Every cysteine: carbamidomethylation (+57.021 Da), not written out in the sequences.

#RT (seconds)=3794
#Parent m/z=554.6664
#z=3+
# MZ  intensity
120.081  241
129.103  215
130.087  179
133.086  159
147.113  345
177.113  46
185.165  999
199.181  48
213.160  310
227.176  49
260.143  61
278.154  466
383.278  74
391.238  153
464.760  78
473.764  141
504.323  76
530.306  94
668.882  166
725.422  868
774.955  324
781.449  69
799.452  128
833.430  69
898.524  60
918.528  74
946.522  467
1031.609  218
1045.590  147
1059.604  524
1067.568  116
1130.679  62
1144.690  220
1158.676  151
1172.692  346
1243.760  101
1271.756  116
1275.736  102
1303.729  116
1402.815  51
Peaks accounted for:
m/z 120.08: F immonium
m/z 129.10: y1-H2O
m/z 130.09: y1-NH3
m/z 147.11: y1
m/z 185.17: a2
m/z 199.18: internal-LL-CO
m/z 213.16: b2
m/z 227.18: internal-LL
m/z 260.14: y2-H2O
m/z 278.15: y2
m/z 383.28: internal-LLR
m/z 391.24: y3
m/z 504.32: y4
m/z 668.88: y11++
m/z 725.42: y12++
m/z 774.96: y13++
m/z 1067.57: y9
m/z 1130.68: a10
m/z 1158.68: b10
m/z 1243.76: a11
m/z 1271.76: b11
Top hit: IVLLRPSMTFLLMK
Posterior probability: 0.99
Modifications: none; Chemical formula: C78H136N18O17S2; Calculated monoisotopic mass: 1660.9772 Da; Share of listed intensity explained: 62%; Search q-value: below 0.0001; Source protein: Ubiquitin-like protease family profile domain-containing protein (FUG_LOCUS89284, A0A4E9DTP9); Residues: 209-222; Protein's organism: Gibberella zeae; Neutral mass: 1660.977 Da

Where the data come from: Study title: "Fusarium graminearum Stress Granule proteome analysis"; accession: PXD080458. Sample source (organism): Fusarium graminearum. Sample details: extract: stress granule-enriched fraction. Digestion of the proteins employed trypsin. Source instrument: Q Exactive.